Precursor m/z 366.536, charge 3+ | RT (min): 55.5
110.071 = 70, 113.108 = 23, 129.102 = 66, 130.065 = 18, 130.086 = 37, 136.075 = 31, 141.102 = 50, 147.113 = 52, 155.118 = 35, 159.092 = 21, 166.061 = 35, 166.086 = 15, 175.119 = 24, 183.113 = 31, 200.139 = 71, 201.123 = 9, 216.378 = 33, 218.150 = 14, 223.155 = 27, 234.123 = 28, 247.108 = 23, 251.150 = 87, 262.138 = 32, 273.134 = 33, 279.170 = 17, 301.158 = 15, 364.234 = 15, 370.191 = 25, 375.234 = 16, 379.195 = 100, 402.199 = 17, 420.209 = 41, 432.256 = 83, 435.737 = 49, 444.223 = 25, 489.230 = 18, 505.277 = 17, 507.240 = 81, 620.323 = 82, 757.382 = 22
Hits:
#1 NLIHLSGTDK: confident
Elemental formula: C47H80N14O16 | Backbone bonds with an ion: 7 of 9 | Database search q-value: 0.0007 | Observed mass: 1096.586 Da | Order not fixed by the main ion series: N1-L2, G7-T8
Assignments:
y1 147.113
y2 262.138
y4 420.209
y5 507.240
y6 620.323
y7 757.382
y7^2+ 379.195
y8^2+ 435.737
y1-H2O 129.102
y1-NH3 130.086
y4-H2O 402.199
y5-H2O 489.230
y7-H2O^2+ 370.191
a2 200.139
internal-LS-H2O 183.113
internal-LS 201.123
internal-IH-CO 223.155
internal-IH 251.150
internal-LIH 364.234
Imm-H 110.071

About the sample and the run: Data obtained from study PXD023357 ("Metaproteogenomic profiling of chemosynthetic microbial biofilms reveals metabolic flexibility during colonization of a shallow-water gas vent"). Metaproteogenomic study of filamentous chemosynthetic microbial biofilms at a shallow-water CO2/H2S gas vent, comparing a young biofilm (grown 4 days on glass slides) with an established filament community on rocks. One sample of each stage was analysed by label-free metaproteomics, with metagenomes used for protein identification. Experimental condition: organism: microbial mat metagenome (Epsilon- and Gammaproteobacteria); material: filamentous microbial biofilm; setting: shallow-water marine gas vent, about 3 m depth; extract: total protein, Laemmli buffer and urea, in-gel trypsin digest; method: label-free nanoLC-MS/MS, C18, Q Exactive HF, data-dependent acquisition. Peptides were generated by digestion with trypsin.